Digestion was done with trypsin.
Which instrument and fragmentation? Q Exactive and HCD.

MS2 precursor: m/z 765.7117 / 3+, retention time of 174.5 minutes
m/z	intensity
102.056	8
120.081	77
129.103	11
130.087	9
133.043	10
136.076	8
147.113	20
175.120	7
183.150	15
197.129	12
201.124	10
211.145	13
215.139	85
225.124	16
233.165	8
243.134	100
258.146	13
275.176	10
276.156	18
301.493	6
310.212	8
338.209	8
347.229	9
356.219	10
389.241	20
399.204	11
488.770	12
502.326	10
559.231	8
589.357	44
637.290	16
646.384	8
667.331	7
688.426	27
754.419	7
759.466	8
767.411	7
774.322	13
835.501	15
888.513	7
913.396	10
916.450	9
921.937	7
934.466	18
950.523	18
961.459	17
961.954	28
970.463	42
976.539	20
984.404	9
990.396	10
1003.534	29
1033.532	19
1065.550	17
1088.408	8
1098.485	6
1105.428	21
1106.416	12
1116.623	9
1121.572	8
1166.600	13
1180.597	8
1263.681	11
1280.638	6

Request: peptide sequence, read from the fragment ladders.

Precursor m/z = 765.7117, charge = 3+, neutral mass = 2294.113 Da.

y series, C-terminal residue first, counted from water plus a proton (19.018):
y1 147.113: +128.095 = K
y2 276.156: +129.043 = E
y3 389.241: +113.085 = L/I
y4 502.326: +113.085 = L/I
y5 589.357: +87.031 = S
y6 688.426: +99.069 = V
y7 835.501: +147.075 = F
y8 950.523: +115.022 = D
y9 1065.550: +115.027 = D
y10 1166.600: +101.050 = T
y11 1280.638: +114.038 = N
From the last y ion to the intact peptide (MH+): 1014.48 = a gap of unknown composition

b fragments, read from the N-terminus, starting with one proton (1.007):
b2 243.134: +242.127 = a gap that may be E + L/I, or K + N (this step gives no order)
b3 356.219: +113.085 = L/I
b ion 754.419: +398.200 = a gap of unknown composition

Joining the ladders at b 754.419 and y 1280.638: 261.07 = a gap that may be C(+57.02) + T, or M(+15.99) + N (this step gives no order)

So far the sequence reads (242.127 Da)L(398.200 Da)(261.07 Da)NTDDFVSLLEK, with masses in place of the unread parts. I and L are not distinguished.

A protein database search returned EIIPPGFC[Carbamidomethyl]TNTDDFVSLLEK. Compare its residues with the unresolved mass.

242.127 Da is EI, whose residues add up to 242.127.
398.200 Da is PPGF, whose residues add up to 398.195.
261.07 Da is C[Carbamidomethyl]T, whose residues add up to 261.078.
Whole peptide: calculated 2294.114 Da, measured 2294.113.

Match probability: 0.99
Explained peaks: a1 at 102.056 | immonium F at 120.081 | y1-H2O at 129.103 | y1-NH3 at 130.087 | immonium C(cam) at 133.043 | y1 at 147.113 | internal IP-CO at 183.150 | internal SL at 201.124 | internal IP at 211.145 | a2 at 215.139 | b2-H2O at 225.124 | b2 at 243.134 | y2-H2O at 258.146 | y2 at 276.156 | b3-H2O at 338.209 | b3 at 356.219 | y3 at 389.241 | internal PPGF at 399.204 | y4 at 502.326 | internal PPGFC[Carbamidomethyl] at 559.231 | y5 at 589.357 | y6 at 688.426 | b7 at 754.419 | y7 at 835.501 | y16++ at 921.937 | y8 at 950.523 | y17-H2O++ at 961.459 | y17-NH3++ at 961.954 | y17++ at 970.463 | y9 at 1065.550 | y10 at 1166.600 | y11 at 1280.638